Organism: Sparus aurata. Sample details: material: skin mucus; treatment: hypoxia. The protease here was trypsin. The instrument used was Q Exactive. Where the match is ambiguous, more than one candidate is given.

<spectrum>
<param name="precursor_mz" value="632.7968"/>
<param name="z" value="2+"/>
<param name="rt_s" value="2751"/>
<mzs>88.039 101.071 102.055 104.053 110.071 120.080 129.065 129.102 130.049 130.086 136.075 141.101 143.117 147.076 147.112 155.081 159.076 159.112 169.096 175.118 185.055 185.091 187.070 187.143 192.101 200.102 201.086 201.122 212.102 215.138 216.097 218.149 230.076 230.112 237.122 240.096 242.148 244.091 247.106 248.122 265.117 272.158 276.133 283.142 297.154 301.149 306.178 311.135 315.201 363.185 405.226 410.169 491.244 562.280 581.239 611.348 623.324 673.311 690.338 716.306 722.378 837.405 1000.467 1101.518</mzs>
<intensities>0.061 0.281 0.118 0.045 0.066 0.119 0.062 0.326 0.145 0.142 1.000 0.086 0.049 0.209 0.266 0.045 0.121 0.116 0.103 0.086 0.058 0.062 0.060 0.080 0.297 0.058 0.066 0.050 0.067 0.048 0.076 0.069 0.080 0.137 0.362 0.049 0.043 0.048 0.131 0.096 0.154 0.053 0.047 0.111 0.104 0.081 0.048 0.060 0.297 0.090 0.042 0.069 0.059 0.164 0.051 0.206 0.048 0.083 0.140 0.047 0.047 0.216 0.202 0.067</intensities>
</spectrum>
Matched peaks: 147.112 y1 +K, 363.185 y3 +TD, 491.244 y4 +Q, 562.280 y5 +A, 690.338 y6 +Q, 837.405 y7 +F, 1000.467 y8 +Y, 1101.518 y9 +T, 265.117 b2 +YT, 129.102 y1-H2O, 130.086 y1-NH3, 673.311 y6-NH3, 247.106 b2-H2O, 410.169 b3-H2O, 237.122 a2, 200.102 int QA, 212.102 int QT-H2O, 230.112 int QT, 276.133 int FQ, 283.142 int YF-CO, 301.149 int AQT, 311.135 int YF, 88.039 Imm-D, 101.071 Imm-Q, 120.080 Imm-F, 136.075 Imm-Y
Top hit: YTYFQAQTDK, 99%
Modifications: none
Molecular formula: C58H81N13O19
Mass error: +1.5 ppm
Explained intensity: 57%
Bond coverage: 8 of 9
From protein: SEC24 homolog C, COPII coat complex component (sec24c, A0A671WJJ9)
Taxon: Sparus aurata
Neutral mass: 1263.579 Da